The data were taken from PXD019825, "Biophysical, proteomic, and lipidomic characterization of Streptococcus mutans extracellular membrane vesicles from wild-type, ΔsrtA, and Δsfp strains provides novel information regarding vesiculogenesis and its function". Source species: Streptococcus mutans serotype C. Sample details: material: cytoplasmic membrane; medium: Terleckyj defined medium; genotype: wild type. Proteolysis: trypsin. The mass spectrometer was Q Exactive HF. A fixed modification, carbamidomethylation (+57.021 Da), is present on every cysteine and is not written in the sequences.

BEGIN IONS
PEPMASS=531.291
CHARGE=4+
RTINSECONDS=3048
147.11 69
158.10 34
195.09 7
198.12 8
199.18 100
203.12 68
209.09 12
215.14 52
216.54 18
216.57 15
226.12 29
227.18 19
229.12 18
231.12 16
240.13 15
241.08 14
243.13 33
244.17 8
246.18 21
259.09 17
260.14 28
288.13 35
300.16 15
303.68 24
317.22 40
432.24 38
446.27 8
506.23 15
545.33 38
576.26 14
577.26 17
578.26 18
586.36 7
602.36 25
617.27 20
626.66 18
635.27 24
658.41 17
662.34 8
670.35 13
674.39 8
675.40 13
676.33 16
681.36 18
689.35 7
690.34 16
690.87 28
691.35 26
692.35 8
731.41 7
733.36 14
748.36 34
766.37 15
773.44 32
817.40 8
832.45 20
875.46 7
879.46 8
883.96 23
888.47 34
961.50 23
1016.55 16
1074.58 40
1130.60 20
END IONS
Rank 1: ILEEEKHINKDDIIDAVK
Chance of being right: 99%
Formula: C93H156N24O32
Theoretical neutral mass: 2121.1317 Da
Intensity explained: 38%
Bonds covered: 15 of 17
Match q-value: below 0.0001
From protein: Transcription termination/antitermination protein NusA (nusA, A0AAX1K075)
Location: 11-28
Protein's organism: Streptococcus mutans
Observed mass: 2121.135 Da
Order taken from the database: E4-K6
Assigned peaks: y1+ 147.11, y2+ 246.18, y3+ 317.22, y4+ 432.24, y5+ 545.33, y6+ 658.41, y7+ 773.44, y8+ 888.47, y9+ 1016.55, y10+ 1130.60, y12++ 690.87, y15++ 883.96, y17+++ 670.35, b2+ 227.18, b7+ 879.46, y15-NH3++ 875.46, a2+ 199.18, int. IDA 300.16
Apparently also in the isolation window: MVTWLETEGVGNKK, charge 3, m/z 531.28; its peaks: y4+ 446.27, y6+ 602.36, y7+ 731.41, y8+ 832.45, y9+ 961.50, y10+ 1074.58